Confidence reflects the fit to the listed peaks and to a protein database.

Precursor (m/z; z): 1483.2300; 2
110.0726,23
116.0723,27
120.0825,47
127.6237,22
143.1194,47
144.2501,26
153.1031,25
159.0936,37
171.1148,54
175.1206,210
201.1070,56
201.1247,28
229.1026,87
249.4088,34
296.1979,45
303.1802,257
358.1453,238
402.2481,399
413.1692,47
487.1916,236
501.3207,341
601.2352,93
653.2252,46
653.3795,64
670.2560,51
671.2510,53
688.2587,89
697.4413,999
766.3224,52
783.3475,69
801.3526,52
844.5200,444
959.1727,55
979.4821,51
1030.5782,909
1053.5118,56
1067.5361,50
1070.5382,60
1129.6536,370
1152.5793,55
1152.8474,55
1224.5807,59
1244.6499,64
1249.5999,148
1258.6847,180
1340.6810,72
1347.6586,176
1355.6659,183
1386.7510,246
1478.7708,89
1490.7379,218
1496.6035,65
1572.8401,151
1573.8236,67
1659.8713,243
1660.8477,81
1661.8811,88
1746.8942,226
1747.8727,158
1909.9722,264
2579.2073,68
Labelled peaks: 697.4413 is y6 | 1030.5782 is y9 | 844.5200 is y7 | 402.2481 is y3 | 1129.6536 is y10 | 501.3207 is y4 | 1909.9722 is y16 | 303.1802 is y2 | 1386.7510 is y12 | 1659.8713 is y14 | 358.1453 is int PME | 487.1916 is int PMEE | 1746.8942 is y15 | 175.1206 is y1 | 1355.6659 is y23²⁺ | 1258.6847 is y11 | 1572.8401 is y13 | 601.2352 is int PMEEN | 229.1026 is int PM | 201.1070 is int PM-CO | 120.0825 is imm F | 296.1979 is int PVV | 159.0936 is imm W | 201.1247 is int SI
Putative peptide: (carb)-LVPMEENSIYSSWQEVGEFPVVVQR
How sure: secure
Elemental formula: C133H201N33O42S | Calculated mass: 2964.4328 Da | Precursor mass error: +4.3 ppm | Explained intensity: 71% | Backbone bonds with an ion: 15 of 24 | From protein: Docking protein 3 (DOK3, Q7L591) | Protein positions: 199-223 | Stretches of unproven order: L1-V2, P3-I9, G17-E18, P20-V21

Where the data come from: Sample from Homo sapiens. Spectra were acquired by HCD fragmentation.